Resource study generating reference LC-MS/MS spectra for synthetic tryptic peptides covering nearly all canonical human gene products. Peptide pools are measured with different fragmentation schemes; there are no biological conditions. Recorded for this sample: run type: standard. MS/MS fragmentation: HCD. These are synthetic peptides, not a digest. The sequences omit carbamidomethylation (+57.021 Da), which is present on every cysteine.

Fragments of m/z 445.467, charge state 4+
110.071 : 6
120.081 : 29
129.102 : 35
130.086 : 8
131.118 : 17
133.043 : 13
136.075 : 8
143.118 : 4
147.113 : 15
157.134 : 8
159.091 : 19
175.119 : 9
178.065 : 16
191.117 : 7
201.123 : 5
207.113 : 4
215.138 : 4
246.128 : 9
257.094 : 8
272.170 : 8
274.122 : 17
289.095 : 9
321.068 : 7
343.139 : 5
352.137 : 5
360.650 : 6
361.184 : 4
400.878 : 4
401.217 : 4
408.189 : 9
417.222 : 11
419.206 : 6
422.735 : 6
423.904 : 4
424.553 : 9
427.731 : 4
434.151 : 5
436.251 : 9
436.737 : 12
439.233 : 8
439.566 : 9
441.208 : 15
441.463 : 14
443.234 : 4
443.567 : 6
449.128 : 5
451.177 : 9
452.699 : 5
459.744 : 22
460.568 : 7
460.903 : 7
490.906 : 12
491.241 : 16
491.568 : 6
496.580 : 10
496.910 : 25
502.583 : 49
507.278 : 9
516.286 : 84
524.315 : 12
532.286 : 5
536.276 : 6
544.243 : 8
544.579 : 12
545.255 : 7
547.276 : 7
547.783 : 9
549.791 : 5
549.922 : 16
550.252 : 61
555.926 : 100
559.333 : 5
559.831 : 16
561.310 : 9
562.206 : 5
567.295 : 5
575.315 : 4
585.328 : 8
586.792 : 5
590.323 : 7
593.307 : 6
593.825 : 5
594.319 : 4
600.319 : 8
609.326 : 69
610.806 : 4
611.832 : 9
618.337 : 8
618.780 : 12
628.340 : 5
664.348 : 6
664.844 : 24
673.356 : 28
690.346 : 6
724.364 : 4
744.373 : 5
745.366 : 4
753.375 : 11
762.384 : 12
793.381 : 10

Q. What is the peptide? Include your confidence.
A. LCCQWLRPEKCTK
Conf.: very strong, 99%

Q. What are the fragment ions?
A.
- 147.113: y1
- 408.189: y3
- 762.384: y6
- 459.744: y7(2+)
- 516.286: y8(2+)
- 609.326: y9(2+)
- 673.356: y10(2+)
- 753.375: y11(2+)
- 502.583: y11(3+)
- 555.926: y12(3+)
- 274.122: b2
- 434.151: b3
- 562.206: b4
- 129.102: y1-18
- 130.086: y1-17
- 744.373: y6-18
- 507.278: y8-18(2+)
- 600.319: y9-18(2+)
- 664.348: y10-18(2+)
- 664.844: y10-17(2+)
- 246.128: a2
- 441.208: parent-17(4+)
- 289.095: internal CQ
- 321.068: internal CC
- 449.128: internal CCQ
- 133.043: immonium C(cam)
- 159.091: immonium W
- 441.463: parent-17(4+) iso1

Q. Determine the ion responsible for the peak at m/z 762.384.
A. m/z: 762.384 | Ion: y6 | Description: the last 6 residues (PEKCTK), charge 1+